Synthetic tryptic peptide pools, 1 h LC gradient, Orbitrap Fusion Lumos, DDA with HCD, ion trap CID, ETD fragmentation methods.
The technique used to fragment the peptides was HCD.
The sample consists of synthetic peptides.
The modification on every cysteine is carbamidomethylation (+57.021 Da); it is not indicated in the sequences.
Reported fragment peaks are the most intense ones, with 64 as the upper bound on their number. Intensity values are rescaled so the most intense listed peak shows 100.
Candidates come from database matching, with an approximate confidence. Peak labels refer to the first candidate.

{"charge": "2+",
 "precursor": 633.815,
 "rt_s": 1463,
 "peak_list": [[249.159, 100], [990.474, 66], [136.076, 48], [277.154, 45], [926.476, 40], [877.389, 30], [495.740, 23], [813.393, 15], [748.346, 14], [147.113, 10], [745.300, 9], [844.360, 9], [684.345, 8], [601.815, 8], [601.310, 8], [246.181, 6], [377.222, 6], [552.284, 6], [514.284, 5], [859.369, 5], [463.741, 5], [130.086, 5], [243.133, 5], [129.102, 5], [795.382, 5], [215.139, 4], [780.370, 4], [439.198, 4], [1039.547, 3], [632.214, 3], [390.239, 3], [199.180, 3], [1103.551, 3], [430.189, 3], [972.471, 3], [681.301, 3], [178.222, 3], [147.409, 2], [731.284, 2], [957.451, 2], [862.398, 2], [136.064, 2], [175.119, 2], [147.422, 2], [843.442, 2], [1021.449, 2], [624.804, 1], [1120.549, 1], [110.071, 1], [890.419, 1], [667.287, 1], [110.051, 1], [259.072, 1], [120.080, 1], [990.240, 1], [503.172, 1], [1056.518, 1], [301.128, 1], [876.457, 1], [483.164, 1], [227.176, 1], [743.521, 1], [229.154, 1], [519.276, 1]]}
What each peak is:
mz,ion
147.113,y1 +K
246.181,y2 +V
377.222,y3 +M
514.284,y4 +H
601.310,y5 +S
748.346,y6 +M[Oxidation]
877.389,y7 +E
439.198,y7 2+
990.474,y8 +I
495.740,y8 2+
1103.551,y9 +I
552.284,y9 2+
277.154,b2 +YI
390.239,b3 +I
519.276,b4 +E
1021.449,b8
129.102,y1-H2O
130.086,y1-NH3
229.154,y2-NH3
684.345,y6-CH4SO
813.393,y7-CH4SO
859.369,y7-H2O
430.189,y7-H2O 2+
926.476,y8-CH4SO
972.471,y8-H2O
463.741,y8-CH4SO 2+
1039.547,y9-CH4SO
957.451,b8-CH4SO
1056.518,b9-CH4SO
249.159,a2
601.815,precursor-CH4SO 2+
624.804,precursor-H2O 2+
199.180,int II-CO
215.139,int IE-CO
227.176,int II
243.133,int IE
503.172,int M[Oxidation]SHM
110.071,imm H
136.076,imm Y
Likeliest peptide: YIIEM[Oxidation]SHMVK
Posterior probability: 99%
Next best: none close
Modifications: oxidation on M5
Formula: C56H91N13O16S2
Calculated monoisotopic mass: 1265.6148 Da
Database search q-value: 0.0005
Observed mass: 1265.615 Da
Residues whose order the peaks leave open: none